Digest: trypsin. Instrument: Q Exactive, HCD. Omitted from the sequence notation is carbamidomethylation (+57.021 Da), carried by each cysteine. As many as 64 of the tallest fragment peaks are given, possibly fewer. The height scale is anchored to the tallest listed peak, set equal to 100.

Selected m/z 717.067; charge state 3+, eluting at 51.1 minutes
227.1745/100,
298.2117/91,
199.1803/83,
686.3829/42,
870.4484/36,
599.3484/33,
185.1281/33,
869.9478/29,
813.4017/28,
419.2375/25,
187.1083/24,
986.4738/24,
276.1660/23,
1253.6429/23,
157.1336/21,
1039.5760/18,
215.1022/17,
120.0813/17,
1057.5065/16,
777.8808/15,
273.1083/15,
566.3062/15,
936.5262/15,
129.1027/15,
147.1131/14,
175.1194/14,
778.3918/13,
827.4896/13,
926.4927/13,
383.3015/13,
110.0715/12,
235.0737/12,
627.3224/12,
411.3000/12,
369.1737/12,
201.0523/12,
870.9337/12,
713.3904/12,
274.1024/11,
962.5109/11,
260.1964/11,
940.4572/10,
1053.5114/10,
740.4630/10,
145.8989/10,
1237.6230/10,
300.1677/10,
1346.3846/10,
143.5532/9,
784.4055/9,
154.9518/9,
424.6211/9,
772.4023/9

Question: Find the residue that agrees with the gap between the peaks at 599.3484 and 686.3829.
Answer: Spacing 87.0345 -> serine (S), residue mass 87.0320.

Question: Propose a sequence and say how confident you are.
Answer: ILAILADSVTTDHISPAGNIK, 99%

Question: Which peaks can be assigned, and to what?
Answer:
- 110.0715: immonium H
- 129.1027: y1-H2O
- 147.1131: y1
- 157.1336: int(LA-CO)
- 185.1281: int(LA)
- 187.1083: int(SV)
- 199.1803: a2
- 227.1745: b2
- 260.1964: y2
- 274.1024: int(ADS)
- 298.2117: b3
- 383.3015: a4
- 411.3000: b4
- 599.3484: y6
- 627.3224: y12++
- 686.3829: y7
- 777.8808: y15++
- 813.4017: y16++
- 869.9478: y17++
- 870.4484: y17++ iso1
- 926.4927: y18++
- 936.5262: y9
- 1253.6429: y12